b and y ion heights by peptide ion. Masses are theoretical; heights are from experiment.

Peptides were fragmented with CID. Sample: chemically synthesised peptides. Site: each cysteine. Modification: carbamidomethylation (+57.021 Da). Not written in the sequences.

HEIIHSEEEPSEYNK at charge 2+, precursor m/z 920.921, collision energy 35
[261.156, 1] = y2, [267.109, 10] = b2, [380.193, 20] = b3, [424.219, 17] = y3
[493.277, 26] = b4, [498.219, 1] = y8 2+, [553.262, 3] = y4, [601.278, 1] = b10 2+
[606.257, 1] = y10 2+, [630.336, 25] = b5, [640.294, 3] = y5, [674.786, 2] = y11 2+
[709.315, 15] = b12 2+, [717.368, 10] = b6, [731.328, 1] = y12 2+, [737.346, 100] = y6
[787.870, 6] = y13 2+, [846.410, 17] = b7, [847.868, 17] = b14 2+, [852.392, 15] = y14 2+
[866.389, 22] = y7, [975.453, 25] = b8, [995.432, 16] = y8, [1104.496, 96] = b9
[1124.474, 13] = y9, [1201.548, 4] = b10, [1211.506, 62] = y10, [1288.580, 3] = b11
[1348.565, 70] = y11, [1417.623, 16] = b12, [1461.649, 29] = y12, [1574.733, 20] = y13
[1580.686, 9] = b13, [1694.729, 1] = b14, [1703.776, 1] = y14

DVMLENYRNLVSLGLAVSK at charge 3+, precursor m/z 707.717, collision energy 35
[215.103, 2] = b2, [234.145, 4] = y2, [259.171, 1] = y5 2+, [287.682, 1] = y6 2+
[333.213, 8] = y3, [344.224, 2] = y7 2+, [346.143, 5] = b3, [387.740, 2] = y8 2+
[404.250, 10] = y4, [437.274, 4] = y9 2+, [459.227, 4] = b4, [511.242, 4] = b8 2+
[517.334, 14] = y5, [568.264, 16] = b9 2+, [574.356, 100] = y6, [588.270, 7] = b5
[624.806, 86] = b10 2+, [628.888, 8] = y12 2+, [674.340, 86] = b11 2+, [687.440, 28] = y7
[702.313, 1] = b6, [717.856, 8] = b12 2+, [767.441, 10] = y14 2+, [774.398, 92] = b13 2+
[774.472, 92] = y8, [802.909, 21] = b14 2+, [831.962, 15] = y15 2+, [859.451, 16] = b15 2+
[865.376, 4] = b7, [873.540, 28] = y9, [888.504, 17] = y16 2+, [894.969, 12] = b16 2+
[944.503, 22] = b17 2+, [954.025, 23] = y17 2+, [986.624, 3] = y10, [988.019, 5] = b18 2+
[1003.559, 1] = y18 2+, [1021.477, 2] = b8, [1100.667, 2] = y11, [1135.520, 6] = b9
[1248.604, 5] = b10, [1256.769, 1] = y12, [1347.673, 2] = b11, [1419.832, 1] = y13
[1434.705, 1] = b12

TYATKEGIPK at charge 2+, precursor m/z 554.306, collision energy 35
[244.166, 52] = y2, [265.118, 23] = b2, [272.160, 1] = y5 2+, [283.153, 1] = b5 2+
[336.155, 9] = b3, [336.208, 9] = y6 2+, [357.250, 1] = y3, [376.185, 1] = b7 2+
[386.732, 2] = y7 2+, [414.271, 14] = y4, [422.250, 44] = y8 2+, [437.203, 7] = b4
[481.253, 1] = b9 2+, [503.782, 15] = y9 2+, [543.314, 16] = y5, [565.298, 2] = b5
[671.409, 18] = y6, [694.341, 11] = b6, [751.362, 3] = b7, [772.456, 30] = y7
[843.493, 100] = y8, [864.446, 86] = b8, [961.499, 2] = b9, [1006.557, 1] = y9

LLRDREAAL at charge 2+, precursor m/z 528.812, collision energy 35
[203.139, 2] = y2, [227.175, 1] = b2, [274.176, 1] = y3, [280.164, 1] = y5 2+
[327.706, 5] = b5 2+, [337.677, 1] = y6 2+, [383.277, 5] = b3, [392.227, 11] = b6 2+
[403.219, 1] = y4, [415.728, 5] = y7 2+, [427.746, 4] = b7 2+, [463.264, 17] = b8 2+
[472.270, 100] = y8 2+, [498.303, 20] = b4, [559.320, 20] = y5, [654.405, 1] = b5
[674.347, 5] = y6, [783.447, 1] = b6, [830.448, 1] = y7, [854.484, 1] = b7
[925.521, 1] = b8